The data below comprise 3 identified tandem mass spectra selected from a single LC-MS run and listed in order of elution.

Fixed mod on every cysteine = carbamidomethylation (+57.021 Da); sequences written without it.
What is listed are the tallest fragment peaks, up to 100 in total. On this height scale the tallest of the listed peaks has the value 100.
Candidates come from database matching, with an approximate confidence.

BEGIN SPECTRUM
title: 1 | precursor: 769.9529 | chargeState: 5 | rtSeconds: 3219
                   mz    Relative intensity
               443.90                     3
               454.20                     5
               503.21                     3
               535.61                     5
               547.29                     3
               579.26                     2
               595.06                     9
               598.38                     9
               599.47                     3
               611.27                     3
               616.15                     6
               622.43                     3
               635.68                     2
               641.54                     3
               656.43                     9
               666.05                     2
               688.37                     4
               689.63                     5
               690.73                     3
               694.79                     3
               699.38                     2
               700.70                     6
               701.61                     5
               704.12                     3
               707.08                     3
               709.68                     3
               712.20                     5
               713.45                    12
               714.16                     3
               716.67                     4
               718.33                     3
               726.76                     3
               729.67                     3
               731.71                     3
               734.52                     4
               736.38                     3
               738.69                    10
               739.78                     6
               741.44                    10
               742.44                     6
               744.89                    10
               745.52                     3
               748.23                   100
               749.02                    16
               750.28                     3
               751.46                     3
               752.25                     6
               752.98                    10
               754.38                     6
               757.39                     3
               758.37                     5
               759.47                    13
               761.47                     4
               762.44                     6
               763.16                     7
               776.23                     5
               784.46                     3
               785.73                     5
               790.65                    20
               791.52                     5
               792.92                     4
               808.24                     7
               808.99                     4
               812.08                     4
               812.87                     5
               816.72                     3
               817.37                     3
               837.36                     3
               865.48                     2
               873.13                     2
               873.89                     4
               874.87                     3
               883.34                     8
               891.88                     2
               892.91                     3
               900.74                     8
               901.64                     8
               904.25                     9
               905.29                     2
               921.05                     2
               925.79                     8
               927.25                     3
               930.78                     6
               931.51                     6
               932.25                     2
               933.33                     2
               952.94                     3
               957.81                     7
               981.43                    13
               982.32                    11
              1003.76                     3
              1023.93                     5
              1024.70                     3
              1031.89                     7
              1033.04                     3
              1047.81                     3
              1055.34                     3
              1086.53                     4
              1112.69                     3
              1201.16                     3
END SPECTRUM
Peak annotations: 503.21 is y5 | 748.23 is b14++ | 790.65 is b21+++ | 598.38 is y6-H2O | 759.47 is y7-NH3 | 738.69 is b20+++ or y13++ | 904.25 is b24+++ or y8 | 981.43 is y17++ or b26+++ | 599.47 is y6-H2O M+1
Leading candidate: GHVDLNDHTLYGTAQCTTDLRPEDCAQCLDAAVK selected as M+1
Match probability: 0.98
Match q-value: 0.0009
Residues the ladder does not order: G1-A14, Q15-R21, P22-L29, D30-K34

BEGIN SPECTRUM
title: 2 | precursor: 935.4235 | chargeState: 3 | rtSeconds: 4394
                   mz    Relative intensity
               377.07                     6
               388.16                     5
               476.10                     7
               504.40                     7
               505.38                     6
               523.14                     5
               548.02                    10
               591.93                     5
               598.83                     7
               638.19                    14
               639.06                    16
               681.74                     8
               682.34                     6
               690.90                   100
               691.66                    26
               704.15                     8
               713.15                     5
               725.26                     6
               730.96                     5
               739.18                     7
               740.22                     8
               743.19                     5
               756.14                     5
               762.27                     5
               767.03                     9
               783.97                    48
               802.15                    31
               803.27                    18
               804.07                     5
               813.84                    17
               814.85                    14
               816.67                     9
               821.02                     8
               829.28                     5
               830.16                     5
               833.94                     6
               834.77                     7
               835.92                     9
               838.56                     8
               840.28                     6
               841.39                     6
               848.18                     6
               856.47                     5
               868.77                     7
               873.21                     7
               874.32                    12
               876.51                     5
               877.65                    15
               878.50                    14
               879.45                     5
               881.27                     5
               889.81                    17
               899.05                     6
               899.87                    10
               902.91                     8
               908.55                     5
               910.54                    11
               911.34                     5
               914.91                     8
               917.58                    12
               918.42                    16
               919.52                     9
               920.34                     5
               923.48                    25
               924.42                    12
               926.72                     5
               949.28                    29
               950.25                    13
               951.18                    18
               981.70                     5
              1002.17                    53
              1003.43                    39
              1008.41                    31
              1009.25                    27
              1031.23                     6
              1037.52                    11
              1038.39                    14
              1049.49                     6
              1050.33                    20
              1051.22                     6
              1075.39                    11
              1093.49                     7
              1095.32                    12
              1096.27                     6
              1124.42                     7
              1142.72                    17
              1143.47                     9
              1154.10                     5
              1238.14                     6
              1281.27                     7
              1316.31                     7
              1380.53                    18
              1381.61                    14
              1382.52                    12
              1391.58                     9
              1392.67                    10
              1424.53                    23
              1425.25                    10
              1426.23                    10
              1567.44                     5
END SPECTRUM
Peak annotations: 523.14 is y5 | 638.19 is y6 +N(deam) | 739.18 is y7 +T | 840.28 is y8 +T | 1008.41 is y10 +PA | 1095.32 is y11 +S | 598.83 is y12++ +T | 1380.53 is y14 +PS | 690.90 is y14++ | 783.97 is y15++ +W | 1002.17 is y19++ | 1037.52 is y20++ +A | 1142.72 is y22++ +PL | 802.15 is b7 | 949.28 is b8 +F | 1050.33 is b9 +T | 1424.53 is b12 +STW | 889.81 is b16-H2O++ | 803.27 is b7 M+1 | 950.25 is b8 M+1 | 1051.22 is b9 M+1 | 1096.27 is y11 M+1 | 1381.61 is y14 M+1
Leading candidate: MMEEPLAFTSTWPSTSPATTN(deam)GGYAR
Match probability: 0.98
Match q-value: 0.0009
Residues the ladder does not order: M1-E4, P5-L6, S10-T11, P13-S14, P17-A18, G22-R26

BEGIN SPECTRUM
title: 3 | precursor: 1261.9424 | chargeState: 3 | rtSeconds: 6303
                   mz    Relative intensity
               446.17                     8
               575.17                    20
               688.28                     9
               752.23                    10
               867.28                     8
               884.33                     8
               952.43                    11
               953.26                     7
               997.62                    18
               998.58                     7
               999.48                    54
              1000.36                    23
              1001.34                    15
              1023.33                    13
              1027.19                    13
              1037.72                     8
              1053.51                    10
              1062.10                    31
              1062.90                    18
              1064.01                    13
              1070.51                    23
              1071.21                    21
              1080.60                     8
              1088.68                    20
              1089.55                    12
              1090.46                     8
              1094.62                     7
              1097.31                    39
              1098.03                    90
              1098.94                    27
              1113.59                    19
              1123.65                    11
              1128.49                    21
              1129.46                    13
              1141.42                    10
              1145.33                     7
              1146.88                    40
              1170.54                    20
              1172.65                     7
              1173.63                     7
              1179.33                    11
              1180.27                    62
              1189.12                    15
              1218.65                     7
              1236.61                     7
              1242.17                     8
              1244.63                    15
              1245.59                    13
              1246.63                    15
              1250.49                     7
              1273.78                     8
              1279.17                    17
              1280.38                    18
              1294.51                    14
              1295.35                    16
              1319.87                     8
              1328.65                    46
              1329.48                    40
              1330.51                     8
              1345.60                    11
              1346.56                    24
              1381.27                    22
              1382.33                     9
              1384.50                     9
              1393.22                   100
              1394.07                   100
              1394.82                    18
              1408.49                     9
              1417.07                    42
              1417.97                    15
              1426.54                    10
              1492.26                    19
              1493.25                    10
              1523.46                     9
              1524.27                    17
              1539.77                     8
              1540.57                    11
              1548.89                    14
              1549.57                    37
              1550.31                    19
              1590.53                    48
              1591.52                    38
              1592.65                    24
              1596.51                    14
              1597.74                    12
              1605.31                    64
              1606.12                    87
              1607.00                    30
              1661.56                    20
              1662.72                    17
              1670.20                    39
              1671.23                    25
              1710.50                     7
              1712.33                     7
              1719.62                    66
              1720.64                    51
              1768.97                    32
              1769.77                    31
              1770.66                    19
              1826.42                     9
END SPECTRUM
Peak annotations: 446.17 is y4 | 575.17 is y5 +E | 688.28 is y6 +I | 999.48 is y9 +PTL | 1128.49 is y10 +E | 1590.53 is y14 | 1180.27 is y21++ | 1295.35 is y23++ +VM | 1345.60 is y24++ +T | 1381.27 is y25++ +A | 1417.07 is y26++ +A | 1523.46 is y28++ +NV | 952.43 is b10 | 1023.33 is b11 +A | 1094.62 is b12 +A | 1294.51 is b14 +TV | 1539.77 is b16 +MN | 997.62 is b20++ | 1062.10 is b21++ +E | 1098.03 is b22++ +A | 1328.65 is b26++ | 1393.22 is b27++ +E | 1492.26 is b29++ +PT | 1548.89 is b30++ +L | 1605.31 is b31++ +I | 1670.20 is b32++ +E | 1719.62 is b33++ +V | 1768.97 is b34++ +V | 884.33 is y8-H2O | 1236.61 is y22-H2O++ | 1088.68 is b22-H2O++ | 1596.51 is b31-H2O++ | 1710.50 is b33-H2O++ | 953.26 is b10 M+1 | 1000.36 is y9 M+1 | 1129.46 is y10 M+1 | 1591.52 is y14 M+1
Leading candidate: DLPN(deam)GGLANVAATVMNLHGFEAPSDYEPTLIEVVDN
Match probability: 0.85
Runners-up: DLPNGGLAN(deam)VAATVMNLHGFEAPSDYEPTLIEVVDN (0.10)
Residues the ladder does not order: D1-A8, N9-V10, L17-F20, P23-Y26, P28-T29, D35-N36

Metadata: Protein digestion was performed with trypsin. The experiment used CID for fragmentation. The fragment scans are low resolution (about ±0.5 m/z).